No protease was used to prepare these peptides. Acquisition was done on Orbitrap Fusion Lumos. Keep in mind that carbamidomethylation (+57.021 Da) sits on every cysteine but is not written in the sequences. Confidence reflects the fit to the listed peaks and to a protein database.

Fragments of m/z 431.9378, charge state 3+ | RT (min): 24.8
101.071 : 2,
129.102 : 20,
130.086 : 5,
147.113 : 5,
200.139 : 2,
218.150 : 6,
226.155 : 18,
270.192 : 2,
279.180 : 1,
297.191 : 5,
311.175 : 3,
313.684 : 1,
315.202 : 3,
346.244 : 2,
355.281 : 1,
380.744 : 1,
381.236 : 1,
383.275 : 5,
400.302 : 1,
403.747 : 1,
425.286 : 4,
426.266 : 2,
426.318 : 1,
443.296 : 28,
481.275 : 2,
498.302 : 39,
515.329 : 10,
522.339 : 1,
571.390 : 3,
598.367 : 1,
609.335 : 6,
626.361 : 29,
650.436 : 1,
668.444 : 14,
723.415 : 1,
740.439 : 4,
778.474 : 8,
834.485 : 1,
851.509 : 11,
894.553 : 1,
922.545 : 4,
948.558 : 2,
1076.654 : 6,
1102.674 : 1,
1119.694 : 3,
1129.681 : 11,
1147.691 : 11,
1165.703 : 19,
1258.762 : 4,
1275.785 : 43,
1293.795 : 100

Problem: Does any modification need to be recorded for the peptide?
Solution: None to report.

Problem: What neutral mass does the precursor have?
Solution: That works out to 1292.792 Da: (m/z − 1.00728) × 3.

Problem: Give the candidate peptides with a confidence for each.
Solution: RLLDQPKPKAK
Est. probability: 0.99
Other possibilities: -

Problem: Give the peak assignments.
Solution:
| m/z | ion |
|---|---|
| 147.113 | y1 |
| 218.150 | y2 |
| 346.244 | y3 |
| 443.296 | y4 |
| 571.390 | y5 |
| 668.444 | y6 |
| 270.192 | b2 |
| 383.275 | b3 |
| 498.302 | b4 |
| 626.361 | b5 |
| 313.684 | b5++ |
| 723.415 | b6 |
| 851.509 | b7 |
| 948.558 | b8 |
| 1076.654 | b9 |
| 1147.691 | b10 |
| 129.102 | y1-H2O |
| 130.086 | y1-NH3 |
| 200.139 | y2-H2O |
| 425.286 | y4-H2O |
| 1119.694 | y10-H2O |
| 481.275 | b4-NH3 |
| 609.335 | b5-NH3 |
| 834.485 | b7-NH3 |
| 1129.681 | b10-H2O |
| 355.281 | a3 |
| 598.367 | a5 |
| 1293.795 | precursor |
| 226.155 | internal PK |
| 297.191 | internal PKA |
| 522.339 | internal PKPKA |
| 101.071 | imm. Q |

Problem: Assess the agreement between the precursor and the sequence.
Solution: The deviation from the calculated m/z of 431.9382 is -1.0 ppm.

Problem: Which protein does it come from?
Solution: FERM, ARHGEF and pleckstrin domain-containing protein 2 (FARP2, O94887), residues 321 to 331.

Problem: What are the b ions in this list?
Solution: b2, b3, b4, b5, b6, b7, b8, b9 and b10.